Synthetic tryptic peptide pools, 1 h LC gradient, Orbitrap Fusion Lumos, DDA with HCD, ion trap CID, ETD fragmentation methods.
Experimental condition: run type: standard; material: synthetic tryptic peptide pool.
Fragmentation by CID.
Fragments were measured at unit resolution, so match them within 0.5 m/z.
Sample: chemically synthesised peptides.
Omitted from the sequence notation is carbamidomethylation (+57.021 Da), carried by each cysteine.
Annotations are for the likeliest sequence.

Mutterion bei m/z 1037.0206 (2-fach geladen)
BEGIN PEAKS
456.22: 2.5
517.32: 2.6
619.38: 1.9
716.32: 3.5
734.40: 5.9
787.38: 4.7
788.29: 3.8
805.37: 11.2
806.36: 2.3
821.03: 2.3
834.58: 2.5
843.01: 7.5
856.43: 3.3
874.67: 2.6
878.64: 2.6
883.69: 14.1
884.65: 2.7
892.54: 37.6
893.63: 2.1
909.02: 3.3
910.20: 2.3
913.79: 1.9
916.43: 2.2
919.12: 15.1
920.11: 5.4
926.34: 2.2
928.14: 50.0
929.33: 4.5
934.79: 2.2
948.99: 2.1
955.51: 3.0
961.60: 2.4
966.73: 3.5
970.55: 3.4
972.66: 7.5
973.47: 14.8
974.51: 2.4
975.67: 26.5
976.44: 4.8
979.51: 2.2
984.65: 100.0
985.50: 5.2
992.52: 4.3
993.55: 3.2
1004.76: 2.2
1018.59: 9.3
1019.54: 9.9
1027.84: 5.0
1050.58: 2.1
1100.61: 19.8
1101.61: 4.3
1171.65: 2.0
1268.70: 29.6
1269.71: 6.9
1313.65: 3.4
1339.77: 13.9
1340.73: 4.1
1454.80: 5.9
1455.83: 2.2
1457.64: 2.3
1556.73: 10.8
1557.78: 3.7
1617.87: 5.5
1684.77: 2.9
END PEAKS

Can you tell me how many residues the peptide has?
Residue count: 21.

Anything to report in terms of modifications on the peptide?
No reportable modification.

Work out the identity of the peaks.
{"b5+": 456.22, "y5+": 517.32, "b6+": 619.38, "b7-H2O+": 716.32, "b7+": 734.40, "b8-H2O+": 787.38, "b8+": 805.37, "b8+ M+1": 806.36, "b18-H2O++": 883.69, "b18++": 892.54, "y18++": 909.02, "y9+": 916.43, "b19-H2O++": 919.12, "b19++": 928.14, "b10-H2O+": 955.51, "b10+": 973.47, "b10+ M+1": 974.51, "b20-H2O++": 975.67, "b20++": 984.65, "y11+": 1100.61, "y11+ M+1": 1101.61, "y12+": 1171.65, "y13+": 1268.70, "y13+ M+1": 1269.71, "b13+": 1313.65, "y14+": 1339.77, "y14+ M+1": 1340.73, "y15+": 1454.80, "y15+ M+1": 1455.83, "b15+": 1457.64, "b16+": 1556.73, "b16+ M+1": 1557.78, "y16+": 1617.87, "b17+": 1684.77}

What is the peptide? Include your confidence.
GAQQAYDAPAPSRGSVQVALS
Confidence: high
Alternatives: none